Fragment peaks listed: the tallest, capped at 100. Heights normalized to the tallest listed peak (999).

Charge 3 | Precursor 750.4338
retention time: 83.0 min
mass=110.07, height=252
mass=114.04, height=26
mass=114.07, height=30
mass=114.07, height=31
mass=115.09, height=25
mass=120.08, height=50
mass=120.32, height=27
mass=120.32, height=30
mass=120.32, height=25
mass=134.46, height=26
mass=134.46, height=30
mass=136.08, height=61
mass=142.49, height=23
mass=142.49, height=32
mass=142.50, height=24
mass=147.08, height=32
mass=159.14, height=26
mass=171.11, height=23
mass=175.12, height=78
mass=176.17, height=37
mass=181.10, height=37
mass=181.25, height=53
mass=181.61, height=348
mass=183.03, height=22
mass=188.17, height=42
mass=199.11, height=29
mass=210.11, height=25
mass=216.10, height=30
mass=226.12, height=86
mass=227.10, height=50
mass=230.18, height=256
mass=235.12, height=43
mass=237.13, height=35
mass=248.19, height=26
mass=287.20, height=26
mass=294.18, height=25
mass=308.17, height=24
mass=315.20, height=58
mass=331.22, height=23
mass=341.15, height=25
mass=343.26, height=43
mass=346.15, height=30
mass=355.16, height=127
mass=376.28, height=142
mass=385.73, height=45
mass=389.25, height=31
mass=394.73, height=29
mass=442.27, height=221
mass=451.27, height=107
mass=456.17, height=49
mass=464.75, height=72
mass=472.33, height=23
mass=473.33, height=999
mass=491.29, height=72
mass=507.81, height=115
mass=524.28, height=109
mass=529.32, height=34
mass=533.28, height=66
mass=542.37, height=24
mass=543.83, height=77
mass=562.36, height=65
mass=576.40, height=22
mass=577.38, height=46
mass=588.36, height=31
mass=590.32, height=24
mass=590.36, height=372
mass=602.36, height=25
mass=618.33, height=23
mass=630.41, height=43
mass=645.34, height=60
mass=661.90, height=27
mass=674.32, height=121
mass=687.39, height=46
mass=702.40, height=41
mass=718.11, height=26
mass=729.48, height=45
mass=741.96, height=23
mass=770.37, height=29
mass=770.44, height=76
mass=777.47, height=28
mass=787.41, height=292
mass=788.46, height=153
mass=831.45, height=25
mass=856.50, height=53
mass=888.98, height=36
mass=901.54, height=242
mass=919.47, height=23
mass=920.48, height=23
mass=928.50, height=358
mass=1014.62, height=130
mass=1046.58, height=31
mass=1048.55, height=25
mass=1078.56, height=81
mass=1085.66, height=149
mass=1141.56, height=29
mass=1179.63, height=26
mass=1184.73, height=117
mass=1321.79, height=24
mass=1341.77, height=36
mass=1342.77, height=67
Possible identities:
* [+229.1629]-GFGVPTLIAVHPENDPK[+229.1629]	99%
Elemental formula: C98[13C]8H167N23[15N]2O28 | Protein: Ketol-acid reductoisomerase (NADP(+)) (ilvC, P58256) | Position in protein: 168-184 | Species: Escherichia coli | Observed mass: 2248.280 Da
Identified fragments: 473.33 y2 | 590.36 b4 | 928.50 y6 | 110.07 imm(H) | 901.54 b7 | 788.46 b6 | 1085.66 b9 | 376.28 y1 | 1014.62 b8 | 1184.73 b10 | 524.28 y7-H2O²⁺ | 770.44 b6-H2O | 491.29 b3 | 464.75 y6²⁺ | 533.28 y7²⁺ | 562.36 a4 | 120.08 imm(F) | 227.10 internal-PE | 456.17 internal-PEND | 235.12 internal-HP | 702.40 y4 | 181.10 internal-PT-H2O | 888.98 b15²⁺ | 237.13 internal-VH | 588.36 y3 | 199.11 internal-PT | 287.20 b1 | 1048.55 y7-NH3 | 831.45 y5 | 341.15 internal-PEN | 308.17 internal-AVH | 1321.79 b11 | 618.33 y9²⁺ | 171.11 internal-AV

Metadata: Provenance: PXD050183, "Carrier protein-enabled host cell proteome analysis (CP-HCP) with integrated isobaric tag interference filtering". Sampled organism(s): Escherichia coli. Conditions of this sample: strain: DH5-alpha; material: cell lysate digest; medium: LB broth. The digest was prepared with trypsin. Instrument and fragmentation method: Orbitrap Fusion, HCD.